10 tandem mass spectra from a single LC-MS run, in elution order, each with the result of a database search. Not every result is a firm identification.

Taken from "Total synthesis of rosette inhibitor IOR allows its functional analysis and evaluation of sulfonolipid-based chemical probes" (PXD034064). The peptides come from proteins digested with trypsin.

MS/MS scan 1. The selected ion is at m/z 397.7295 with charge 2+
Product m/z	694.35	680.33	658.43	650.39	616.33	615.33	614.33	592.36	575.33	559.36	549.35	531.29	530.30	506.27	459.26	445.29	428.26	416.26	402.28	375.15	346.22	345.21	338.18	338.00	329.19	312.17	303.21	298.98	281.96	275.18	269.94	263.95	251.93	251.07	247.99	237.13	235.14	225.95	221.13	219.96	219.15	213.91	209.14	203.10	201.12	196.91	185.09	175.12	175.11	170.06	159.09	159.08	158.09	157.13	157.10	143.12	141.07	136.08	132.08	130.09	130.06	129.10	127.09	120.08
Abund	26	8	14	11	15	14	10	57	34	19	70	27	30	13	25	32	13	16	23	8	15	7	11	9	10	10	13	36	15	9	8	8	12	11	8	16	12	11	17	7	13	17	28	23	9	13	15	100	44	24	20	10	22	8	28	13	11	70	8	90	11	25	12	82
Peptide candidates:
* TGSFVKR	more likely than not, 65%
Precursor neutral mass: 793.444 Da
Peaks accounted for: 120.08 = imm(F); 141.07 = b_2-H2O; 158.09 = y_1-NH3; 159.08 = b_2; 175.12 = y_1; 275.18 = y_4²⁺; 303.21 = y_2; 402.28 = y_3; 549.35 = y_4

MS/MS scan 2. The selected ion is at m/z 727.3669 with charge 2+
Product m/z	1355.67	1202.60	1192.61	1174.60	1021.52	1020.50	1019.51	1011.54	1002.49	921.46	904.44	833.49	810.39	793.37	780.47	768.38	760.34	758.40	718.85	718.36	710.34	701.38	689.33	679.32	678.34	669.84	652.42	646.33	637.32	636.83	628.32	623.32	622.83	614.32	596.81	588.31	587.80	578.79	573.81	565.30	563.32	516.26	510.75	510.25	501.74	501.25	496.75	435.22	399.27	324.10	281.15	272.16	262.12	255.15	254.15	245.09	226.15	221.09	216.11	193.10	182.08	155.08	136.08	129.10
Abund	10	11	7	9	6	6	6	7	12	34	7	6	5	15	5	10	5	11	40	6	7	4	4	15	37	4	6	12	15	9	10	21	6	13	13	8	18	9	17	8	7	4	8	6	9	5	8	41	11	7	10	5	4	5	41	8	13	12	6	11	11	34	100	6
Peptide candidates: unidentified
Precursor neutral mass: 1452.719 Da

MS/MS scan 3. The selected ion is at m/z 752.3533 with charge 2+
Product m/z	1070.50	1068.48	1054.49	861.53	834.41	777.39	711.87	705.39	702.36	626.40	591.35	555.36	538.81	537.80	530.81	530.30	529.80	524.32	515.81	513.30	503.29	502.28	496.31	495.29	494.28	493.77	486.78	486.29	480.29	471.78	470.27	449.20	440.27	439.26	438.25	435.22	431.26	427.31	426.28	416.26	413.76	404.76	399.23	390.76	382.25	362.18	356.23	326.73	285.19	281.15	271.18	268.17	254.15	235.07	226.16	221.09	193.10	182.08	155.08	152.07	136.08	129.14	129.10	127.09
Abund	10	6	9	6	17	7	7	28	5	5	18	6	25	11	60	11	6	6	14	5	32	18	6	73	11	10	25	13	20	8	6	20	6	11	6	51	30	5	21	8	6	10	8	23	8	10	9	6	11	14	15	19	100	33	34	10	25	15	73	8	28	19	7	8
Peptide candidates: unassigned
Precursor neutral mass: 1502.692 Da

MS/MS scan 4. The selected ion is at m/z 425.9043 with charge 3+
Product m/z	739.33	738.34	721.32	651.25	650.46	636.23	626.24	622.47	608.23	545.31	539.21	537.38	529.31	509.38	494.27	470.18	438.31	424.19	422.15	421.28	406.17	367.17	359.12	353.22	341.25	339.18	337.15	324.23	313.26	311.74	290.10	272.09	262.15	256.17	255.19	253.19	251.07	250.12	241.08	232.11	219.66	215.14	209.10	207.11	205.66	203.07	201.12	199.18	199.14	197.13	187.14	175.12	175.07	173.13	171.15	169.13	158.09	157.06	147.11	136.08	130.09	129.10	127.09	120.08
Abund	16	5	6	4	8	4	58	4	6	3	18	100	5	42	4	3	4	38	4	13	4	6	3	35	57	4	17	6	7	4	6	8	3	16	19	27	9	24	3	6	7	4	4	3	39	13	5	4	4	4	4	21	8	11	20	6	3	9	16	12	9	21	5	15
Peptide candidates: no reliable match
Precursor neutral mass: 1274.691 Da

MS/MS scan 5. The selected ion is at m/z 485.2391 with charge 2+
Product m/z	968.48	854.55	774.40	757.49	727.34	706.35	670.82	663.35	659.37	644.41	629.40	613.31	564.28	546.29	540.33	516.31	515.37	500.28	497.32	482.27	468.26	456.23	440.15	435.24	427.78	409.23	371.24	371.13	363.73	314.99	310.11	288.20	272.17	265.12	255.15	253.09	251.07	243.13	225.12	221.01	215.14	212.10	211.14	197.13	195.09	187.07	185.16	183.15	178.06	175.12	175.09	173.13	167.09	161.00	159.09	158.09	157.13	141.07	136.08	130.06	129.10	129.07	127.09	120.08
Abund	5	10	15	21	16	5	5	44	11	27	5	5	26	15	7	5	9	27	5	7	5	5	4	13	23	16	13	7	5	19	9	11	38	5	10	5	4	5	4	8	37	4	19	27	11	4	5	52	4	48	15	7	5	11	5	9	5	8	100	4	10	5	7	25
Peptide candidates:
* ELYEM(ox)LR	highly likely, 90%
Theoretical neutral mass: 968.4637 Da
Bonds covered: 5 of 6
Source protein: AGC/SGK protein kinase (PTSG_04602, F2U7W9)
Precursor neutral mass: 968.464 Da
Residues the ladder does not order: E1-L2
Peaks accounted for: 136.08 = imm(Y); 158.09 = y_1-NH3; 175.12 = y_1; 215.14 = a_2; 225.12 = b_2-H2O; 243.13 = b_2; 288.20 = y_2; 371.24 = y_3-CH4SO; 435.24 = y_3; 500.28 = y_4-CH4SO; 564.28 = y_4; 663.35 = y_5-CH4SO; 727.34 = y_5

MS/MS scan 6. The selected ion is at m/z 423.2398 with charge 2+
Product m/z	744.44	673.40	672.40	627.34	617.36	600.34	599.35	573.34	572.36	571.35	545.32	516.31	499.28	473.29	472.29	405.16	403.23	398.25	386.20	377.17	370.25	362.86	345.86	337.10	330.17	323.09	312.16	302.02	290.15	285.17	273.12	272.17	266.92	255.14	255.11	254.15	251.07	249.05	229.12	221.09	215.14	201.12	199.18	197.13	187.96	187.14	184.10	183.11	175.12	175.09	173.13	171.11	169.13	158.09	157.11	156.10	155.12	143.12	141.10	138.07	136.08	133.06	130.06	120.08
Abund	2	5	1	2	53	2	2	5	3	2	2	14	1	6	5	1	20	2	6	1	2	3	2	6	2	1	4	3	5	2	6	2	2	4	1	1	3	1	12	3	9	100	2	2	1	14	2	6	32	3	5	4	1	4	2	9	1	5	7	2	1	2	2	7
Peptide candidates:
* DITLLDR	highly likely, 85%
Theoretical neutral mass: 844.4654 Da
Bonds covered: 5 of 6
Source protein: Replication protein A subunit (PTSG_10947, F2US95)
Precursor neutral mass: 844.465 Da
Residues the ladder does not order: D1-I2
Peaks accounted for: 157.11 = y_1-H2O; 158.09 = y_1-NH3; 175.12 = y_1; 187.14 = int IT-CO; 197.13 = int IT-H2O; 201.12 = a_2; 215.14 = int IT; 229.12 = b_2; 273.12 = y_2-NH3; 290.15 = y_2; 312.16 = b_3-H2O; 330.17 = b_3; 386.20 = y_3-NH3; 403.23 = y_3; 499.28 = y_4-NH3; 516.31 = y_4; 599.35 = y_5-H2O; 600.34 = y_5-NH3; 617.36 = y_5

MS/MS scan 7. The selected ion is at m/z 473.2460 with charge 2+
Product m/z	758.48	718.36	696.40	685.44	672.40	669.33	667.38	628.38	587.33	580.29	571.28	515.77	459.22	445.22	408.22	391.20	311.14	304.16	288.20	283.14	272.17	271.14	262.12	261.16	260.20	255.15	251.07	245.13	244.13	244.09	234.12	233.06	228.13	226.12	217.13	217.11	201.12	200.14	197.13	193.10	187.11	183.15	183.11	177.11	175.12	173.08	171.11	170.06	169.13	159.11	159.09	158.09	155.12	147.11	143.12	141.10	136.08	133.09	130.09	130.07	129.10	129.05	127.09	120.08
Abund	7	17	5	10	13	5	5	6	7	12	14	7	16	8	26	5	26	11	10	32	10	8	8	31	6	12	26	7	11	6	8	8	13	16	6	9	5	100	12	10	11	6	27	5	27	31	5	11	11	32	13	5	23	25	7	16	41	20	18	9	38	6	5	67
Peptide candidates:
* NIFYFNK	highly likely, 90%
Theoretical neutral mass: 944.4756 Da
Bonds covered: 4 of 6
Precursor neutral mass: 944.477 Da
Residues the ladder does not order: N1-I2, F3-Y4
Peaks accounted for: 120.08 = imm(F); 129.10 = y_1-H2O; 130.09 = y_1-NH3; 136.08 = imm(Y); 147.11 = y_1; 200.14 = a_2; 228.13 = b_2; 244.13 = y_2-NH3; 261.16 = y_2; 391.20 = y_3-NH3; 408.22 = y_3; 718.36 = y_5

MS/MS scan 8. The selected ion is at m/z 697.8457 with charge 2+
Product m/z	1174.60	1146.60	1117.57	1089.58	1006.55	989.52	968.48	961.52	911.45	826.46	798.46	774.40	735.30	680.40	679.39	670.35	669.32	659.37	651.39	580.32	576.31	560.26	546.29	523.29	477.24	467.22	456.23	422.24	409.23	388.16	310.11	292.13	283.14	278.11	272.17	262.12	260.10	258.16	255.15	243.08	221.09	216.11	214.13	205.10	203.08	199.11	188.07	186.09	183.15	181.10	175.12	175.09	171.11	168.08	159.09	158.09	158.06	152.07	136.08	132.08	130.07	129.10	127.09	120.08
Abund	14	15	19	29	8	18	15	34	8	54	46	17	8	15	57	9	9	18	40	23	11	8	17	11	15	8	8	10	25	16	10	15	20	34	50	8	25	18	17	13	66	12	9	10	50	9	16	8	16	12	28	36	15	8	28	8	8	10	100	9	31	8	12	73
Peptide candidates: not identified
Precursor neutral mass: 1393.677 Da

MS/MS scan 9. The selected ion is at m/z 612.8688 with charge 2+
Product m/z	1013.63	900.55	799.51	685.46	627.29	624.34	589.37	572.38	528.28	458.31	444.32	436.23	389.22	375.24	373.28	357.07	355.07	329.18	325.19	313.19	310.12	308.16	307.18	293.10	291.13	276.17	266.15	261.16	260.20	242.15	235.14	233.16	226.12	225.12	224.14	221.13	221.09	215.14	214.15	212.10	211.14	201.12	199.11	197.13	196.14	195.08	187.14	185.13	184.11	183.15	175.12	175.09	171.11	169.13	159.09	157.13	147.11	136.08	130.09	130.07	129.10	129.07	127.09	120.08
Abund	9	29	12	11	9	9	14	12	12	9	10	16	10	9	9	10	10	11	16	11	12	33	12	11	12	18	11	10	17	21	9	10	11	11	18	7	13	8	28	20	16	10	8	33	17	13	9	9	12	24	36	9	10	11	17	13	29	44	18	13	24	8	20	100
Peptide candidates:
* NPLTNLQALLK	almost certain, 99%
Theoretical neutral mass: 1223.7238 Da
Bonds covered: 9 of 10
Source protein: Ras2 (PTSG_04610, F2U7X6)
Precursor neutral mass: 1223.723 Da
Residues the ladder does not order: N1-P2
Peaks accounted for: 129.10 = y_1-H2O; 130.09 = y_1-NH3; 147.11 = y_1; 184.11 = a_2; 195.08 = b_2-NH3; 212.10 = b_2; 260.20 = y_2; 307.18 = b_3-H2O; 308.16 = b_3-NH3; 313.19 = int LQA; 325.19 = b_3; 329.18 = int LTN; 373.28 = y_3; 444.32 = y_4; 572.38 = y_5; 685.46 = y_6; 799.51 = y_7; 900.55 = y_8; 1013.63 = y_9

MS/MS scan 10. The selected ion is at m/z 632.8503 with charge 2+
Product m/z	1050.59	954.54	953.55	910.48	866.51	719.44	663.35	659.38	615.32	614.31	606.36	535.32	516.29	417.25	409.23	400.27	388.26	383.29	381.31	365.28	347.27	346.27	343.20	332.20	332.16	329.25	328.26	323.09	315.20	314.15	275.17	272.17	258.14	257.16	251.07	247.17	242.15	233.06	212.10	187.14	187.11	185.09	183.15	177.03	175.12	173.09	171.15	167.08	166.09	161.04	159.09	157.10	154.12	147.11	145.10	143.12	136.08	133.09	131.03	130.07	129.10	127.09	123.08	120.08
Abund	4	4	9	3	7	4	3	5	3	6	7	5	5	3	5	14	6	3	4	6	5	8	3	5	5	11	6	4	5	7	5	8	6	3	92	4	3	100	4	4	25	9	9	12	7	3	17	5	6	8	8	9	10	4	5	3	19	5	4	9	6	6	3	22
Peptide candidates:
* DVPSFLAFLQK	almost certain, 99%
Theoretical neutral mass: 1263.6863 Da
Bonds covered: 9 of 10
Source protein: ubiquitinyl hydrolase 1 (PTSG_07883, F2UGL5)
Precursor neutral mass: 1263.686 Da
Residues the ladder does not order: D1-V2
Peaks accounted for: 120.08 = imm(F); 129.10 = y_1-H2O; 147.11 = y_1; 187.11 = a_2; 257.16 = y_2-H2O; 258.14 = y_2-NH3; 275.17 = y_2; 388.26 = y_3; 535.32 = y_4; 606.36 = y_5; 719.44 = y_6; 866.51 = y_7; 953.55 = y_8; 1050.59 = y_9